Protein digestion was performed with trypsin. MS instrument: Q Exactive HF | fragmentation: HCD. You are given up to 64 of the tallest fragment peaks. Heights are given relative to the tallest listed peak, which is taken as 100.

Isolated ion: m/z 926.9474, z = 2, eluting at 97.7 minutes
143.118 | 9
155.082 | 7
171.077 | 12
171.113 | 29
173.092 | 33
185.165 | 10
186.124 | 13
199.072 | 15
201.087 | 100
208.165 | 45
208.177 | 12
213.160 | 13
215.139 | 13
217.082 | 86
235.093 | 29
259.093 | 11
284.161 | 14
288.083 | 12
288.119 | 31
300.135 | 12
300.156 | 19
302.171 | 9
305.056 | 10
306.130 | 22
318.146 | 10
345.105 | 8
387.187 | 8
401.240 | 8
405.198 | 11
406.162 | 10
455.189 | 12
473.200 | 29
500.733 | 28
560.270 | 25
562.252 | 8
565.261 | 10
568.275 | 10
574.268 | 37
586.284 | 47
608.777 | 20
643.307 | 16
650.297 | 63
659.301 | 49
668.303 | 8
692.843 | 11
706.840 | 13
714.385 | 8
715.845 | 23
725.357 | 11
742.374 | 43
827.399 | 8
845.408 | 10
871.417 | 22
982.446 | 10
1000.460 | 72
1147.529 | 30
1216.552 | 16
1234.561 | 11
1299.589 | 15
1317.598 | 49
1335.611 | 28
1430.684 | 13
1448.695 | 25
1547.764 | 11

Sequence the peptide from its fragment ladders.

At charge 2+, a precursor m/z of 926.9474 gives a neutral mass of 1851.880 Da.

y ladder as read from the C-terminus, with water plus a proton (19.018) as the base:
y2 235.093: +216.075 = a gap (could be D + T, or E + S, in either order)
y3 306.130: +71.037 = A
y4 405.198: +99.068 = V
Step from the final y ion to the whole peptide (MH+): 1447.69 = a stretch that the mass alone does not identify

Reading from the N-terminal end, the b series starts at a proton (1.007):
b? 288.083: +287.076 = a stretch that the mass alone does not identify
b? 345.105: +57.022 = G
b? 473.200: +128.095 = K
b? 586.284: +113.084 = L/I
b? 643.307: +57.023 = G
b? 742.374: +99.067 = V
b? 871.417: +129.043 = E
b? 1000.460: +129.043 = E
b? 1147.529: +147.069 = F
b? 1234.561: +87.032 = S
b? 1335.611: +101.050 = T
b? 1448.695: +113.084 = L/I
b? 1547.764: +99.069 = V
Remainder from the last b ion to MH+ minus water: 287.11 = a gap (could be T + W, in either order)

Sequence with mass gaps: [287.076]GKLGVEEFSTLVA[216.075]. L is written for L/I.

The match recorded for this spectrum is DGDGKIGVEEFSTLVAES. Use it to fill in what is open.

Gap 287.076 -> DGD (287.075)
Gap 216.075 -> ES (216.075)
Calculated mass 1851.874 Da; observed 1851.880 Da.

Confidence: very high, 99%
Labelled peaks:
- 143.12: int(IG-CO)
- 171.11: int(IG)
- 173.09: int(AE-CO)
- 185.17: int(LV-CO)
- 186.12: int(GK)
- 201.09: int(AE)
- 213.16: int(LV)
- 215.14: int(TL)
- 217.08: y2-H2O
- 235.09: y2
- 259.09: int(EE)
- 284.16: int(STL-H2O)
- 288.08: b3
- 288.12: y3-H2O
- 300.16: int(VAE)
- 302.17: int(STL)
- 306.13: y3
- 345.11: b4
- 387.19: y4-H2O
- 401.24: int(STLV)
- 405.20: y4
- 406.16: int(EEF)
- 455.19: b5-H2O
- 473.20: b5
- 500.73: b10^2
- 565.26: b11-H2O^2
- 568.28: b6-H2O
- 574.27: b11^2
- 586.28: b6
- 608.78: b12-H2O^2
- 643.31: b7
- 659.30: b13-H2O^2
- 668.30: b13^2
- 715.85: b14-H2O^2
- 742.37: b8
- 871.42: b9
- 982.45: b10-H2O
- 1000.46: b10
- 1147.53: b11
- 1216.55: b12-H2O
- 1234.56: b12
- 1317.60: b13-H2O
- 1335.61: b13
- 1430.68: b14-H2O
- 1448.70: b14
- 1547.76: b15